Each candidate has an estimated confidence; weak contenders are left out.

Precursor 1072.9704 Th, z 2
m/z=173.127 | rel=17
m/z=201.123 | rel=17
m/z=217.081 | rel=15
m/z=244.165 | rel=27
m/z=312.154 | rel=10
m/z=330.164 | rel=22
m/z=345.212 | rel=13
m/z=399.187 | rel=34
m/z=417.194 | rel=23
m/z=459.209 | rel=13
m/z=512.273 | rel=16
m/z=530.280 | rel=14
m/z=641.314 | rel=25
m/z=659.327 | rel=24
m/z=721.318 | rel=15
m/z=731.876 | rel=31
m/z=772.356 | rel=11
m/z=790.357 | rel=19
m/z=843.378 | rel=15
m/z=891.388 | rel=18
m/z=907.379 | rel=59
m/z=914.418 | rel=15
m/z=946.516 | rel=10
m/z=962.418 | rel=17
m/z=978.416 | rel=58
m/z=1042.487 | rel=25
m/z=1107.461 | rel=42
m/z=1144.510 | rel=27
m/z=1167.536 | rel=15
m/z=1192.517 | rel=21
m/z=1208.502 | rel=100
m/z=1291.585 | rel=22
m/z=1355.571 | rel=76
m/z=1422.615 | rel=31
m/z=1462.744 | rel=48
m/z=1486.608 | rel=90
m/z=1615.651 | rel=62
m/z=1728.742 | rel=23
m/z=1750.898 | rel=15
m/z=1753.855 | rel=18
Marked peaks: 244.165 -> y2+, 345.212 -> y3+, 721.318 -> y6+, 907.379 -> y8+, 978.416 -> y9+, 1107.461 -> y10+, 1208.502 -> y11+, 1355.571 -> y12+, 1486.608 -> y13+, 1615.651 -> y14+, 1728.742 -> y15+, 201.123 -> b2+, 417.194 -> b4+, 530.280 -> b5+, 659.327 -> b6+, 790.357 -> b7+, 1167.536 -> b10+, 843.378 -> y8-CH4SO+, 914.418 -> y9-CH4SO+, 1144.510 -> y11-CH4SO+, 1422.615 -> y13-CH4SO+, 399.187 -> b4-H2O+, 512.273 -> b5-H2O+, 641.314 -> b6-H2O+, 772.356 -> b7-H2O+, 173.127 -> a2+, 217.081 -> int(SE), 312.154 -> int(LSE-H2O), 330.164 -> int(LSE), 459.209 -> int(SELE)
Peptide call: SLSELEMFTEAGENM[+15.9949]DTPK
Conf.: probable
Other possibilities: SLESLEMFTEAGENM[+15.9949]DTPK [outside chance]
The order of two neighbouring residues is in doubt.
Cleavages seen: 12 of 18; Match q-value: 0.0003; Order not shown by the fragments: S1-L2, S3-E4, G12-E13, N14-D16, P18-K19

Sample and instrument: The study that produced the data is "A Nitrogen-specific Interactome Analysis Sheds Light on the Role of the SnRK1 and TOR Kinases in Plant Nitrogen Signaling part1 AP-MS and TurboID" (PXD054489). Organism(s): Arabidopsis thaliana. Sample conditions: strain: PSB-D cell culture; material: cell suspension culture cells. Digest: trypsin. Data acquired on Q Exactive.